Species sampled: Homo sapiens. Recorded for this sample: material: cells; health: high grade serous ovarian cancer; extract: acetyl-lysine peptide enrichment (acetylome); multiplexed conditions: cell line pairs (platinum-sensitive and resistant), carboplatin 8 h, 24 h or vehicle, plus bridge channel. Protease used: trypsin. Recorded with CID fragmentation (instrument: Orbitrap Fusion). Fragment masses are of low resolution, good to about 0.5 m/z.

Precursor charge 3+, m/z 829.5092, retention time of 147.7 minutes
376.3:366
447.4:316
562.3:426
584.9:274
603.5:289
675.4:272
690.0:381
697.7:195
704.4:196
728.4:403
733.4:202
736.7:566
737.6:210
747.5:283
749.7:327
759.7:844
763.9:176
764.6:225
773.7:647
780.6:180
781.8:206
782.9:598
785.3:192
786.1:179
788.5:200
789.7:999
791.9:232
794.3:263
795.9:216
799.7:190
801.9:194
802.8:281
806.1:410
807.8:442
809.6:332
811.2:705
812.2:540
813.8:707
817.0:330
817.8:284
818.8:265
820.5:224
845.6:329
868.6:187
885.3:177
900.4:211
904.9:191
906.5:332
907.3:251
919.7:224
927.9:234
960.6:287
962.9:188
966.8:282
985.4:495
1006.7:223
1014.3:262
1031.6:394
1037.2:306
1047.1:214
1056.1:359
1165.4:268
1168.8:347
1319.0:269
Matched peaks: 376.3 -> y1 | 562.3 -> y3 | 675.4 -> y4 | 845.6 -> y5 | 960.6 -> y6 | 1031.6 -> y7 | 1168.8 -> y8 | 584.9 -> y8²⁺ | 1037.2 -> y17²⁺ | 603.5 -> b10²⁺ | 1319.0 -> b11 | 728.4 -> b12²⁺ | 906.5 -> b15²⁺ | 1056.1 -> b18²⁺
Ranked matches: {"(tmt)-ALPLIVGAQLIHADK(ac)LGEK(tmt)": 0.99}
Elemental formula: C109[13C]8H198N26[15N]2O30
Theoretical neutral mass: 2485.5038 Da
Bonds covered: 9 of 18
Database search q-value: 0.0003
Species: Homo sapiens
Measured neutral mass: 2485.506 Da
Order not fixed by the main ion series: A1-L2, P3-L10, G17-E18